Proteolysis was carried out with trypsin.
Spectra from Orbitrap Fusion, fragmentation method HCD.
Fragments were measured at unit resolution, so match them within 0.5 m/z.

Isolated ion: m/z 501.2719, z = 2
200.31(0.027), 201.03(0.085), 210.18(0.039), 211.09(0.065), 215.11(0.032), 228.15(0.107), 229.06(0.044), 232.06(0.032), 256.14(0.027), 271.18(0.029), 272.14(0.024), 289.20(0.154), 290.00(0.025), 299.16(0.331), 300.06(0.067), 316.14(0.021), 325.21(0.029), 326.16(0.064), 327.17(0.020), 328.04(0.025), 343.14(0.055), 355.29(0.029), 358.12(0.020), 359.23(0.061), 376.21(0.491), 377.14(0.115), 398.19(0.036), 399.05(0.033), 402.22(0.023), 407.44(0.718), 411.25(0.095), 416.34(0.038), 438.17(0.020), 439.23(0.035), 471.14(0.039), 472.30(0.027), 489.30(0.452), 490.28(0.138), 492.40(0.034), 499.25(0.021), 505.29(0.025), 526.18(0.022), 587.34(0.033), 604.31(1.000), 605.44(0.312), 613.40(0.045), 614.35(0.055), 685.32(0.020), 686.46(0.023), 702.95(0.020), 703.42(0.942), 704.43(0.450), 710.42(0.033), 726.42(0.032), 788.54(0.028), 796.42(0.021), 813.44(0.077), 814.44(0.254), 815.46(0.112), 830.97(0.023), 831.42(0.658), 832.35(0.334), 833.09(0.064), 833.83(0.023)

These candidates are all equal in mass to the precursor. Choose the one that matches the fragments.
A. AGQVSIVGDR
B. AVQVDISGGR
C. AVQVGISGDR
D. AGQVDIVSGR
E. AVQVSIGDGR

The answer is AVQVDISGGR, option B. Counting the matched b and y ions gives 1 for A, 10 for B, 7 for C, 2 for D and 7 for E.

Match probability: 99%
Ions assigned: y2 at 232.06, y3 at 289.20, y4 at 376.21, y5 at 489.30, y6 at 604.31, y7 at 703.42, y8 at 831.42, b3 at 299.16, b4 at 398.19, y2-NH3 at 215.11, y4-H2O at 358.12, y4-NH3 at 359.23, y6-NH3 at 587.34, y8-H2O at 813.44, y8-NH3 at 814.44, y4 isotope at 377.14, y5 isotope at 490.28, y6 isotope at 605.44, y7 isotope at 704.43, y8-NH3 isotope at 815.46, y8 isotope at 832.35